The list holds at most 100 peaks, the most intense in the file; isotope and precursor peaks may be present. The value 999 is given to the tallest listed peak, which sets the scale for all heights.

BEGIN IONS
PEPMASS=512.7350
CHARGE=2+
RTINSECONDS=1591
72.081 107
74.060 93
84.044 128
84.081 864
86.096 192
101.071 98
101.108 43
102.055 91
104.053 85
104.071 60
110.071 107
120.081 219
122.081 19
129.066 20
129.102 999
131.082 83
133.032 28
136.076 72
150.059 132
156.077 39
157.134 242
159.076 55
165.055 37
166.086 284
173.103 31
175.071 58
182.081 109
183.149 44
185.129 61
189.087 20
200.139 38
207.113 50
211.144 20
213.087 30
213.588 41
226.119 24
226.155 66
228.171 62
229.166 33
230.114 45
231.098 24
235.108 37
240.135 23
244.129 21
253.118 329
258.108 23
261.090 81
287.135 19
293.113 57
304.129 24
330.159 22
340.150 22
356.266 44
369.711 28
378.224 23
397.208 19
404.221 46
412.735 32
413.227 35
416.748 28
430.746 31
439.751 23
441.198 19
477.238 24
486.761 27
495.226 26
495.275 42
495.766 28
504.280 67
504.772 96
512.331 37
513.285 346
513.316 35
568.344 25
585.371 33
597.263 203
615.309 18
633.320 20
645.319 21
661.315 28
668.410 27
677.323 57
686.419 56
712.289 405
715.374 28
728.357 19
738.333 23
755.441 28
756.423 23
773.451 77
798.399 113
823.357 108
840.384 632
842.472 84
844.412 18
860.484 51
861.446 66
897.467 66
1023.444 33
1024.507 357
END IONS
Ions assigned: 150.059 [y1]; 738.333 [y6]; 159.076 [b2]; 287.135 [b3]; 645.319 [b6]; 261.090 [y2-H2O]; 728.357 [b7-H2O]; 131.082 [a2]; 74.060 [imm(T)]; 84.044 [imm(E-H2O)]; 84.081 [imm(K-NH3)]; 101.071 [imm(Q)]; 101.108 [imm(K)]; 102.055 [imm(E)]; 104.053 [imm(M)]
Ranked matches:
1. SAQKETTEM | 85%
PTMs: none; Chemical formula: C40H69N11O18S; Error: +1.1 ppm; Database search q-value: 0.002; From protein: THAP domain-containing protein 5 (THAP5, Q7Z6K1)
Probably mixed in: KVKTQTSSF, 2+, precursor 513.29. Ions: 166.086 [y1]; 228.171 [b2]; 253.118 [y2]; 340.150 [y3]; 356.266 [b3]; 441.198 [y4]; 585.371 [b5]; 686.419 [b6]; 773.451 [b7]; 798.399 [y7]; 860.484 [b8]; 897.467 [y8]

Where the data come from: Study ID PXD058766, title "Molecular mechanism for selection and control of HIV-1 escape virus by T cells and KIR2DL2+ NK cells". Species in the dataset: Homo sapiens and Human immunodeficiency virus 1. Experimental condition: strain: CD4.221-C*12:02; material: B lymphoblastoid cells; treatment: HIV-1 NL4-3 PolV472A infection; genotype: virus Pol V472A mutant; time: 3 days post infection; extract: HLA class I peptides (W6/32 immunoprecipitation); fraction: odd fraction pool. Digestion enzyme: none used. Analysis was carried out on Q Exactive HF.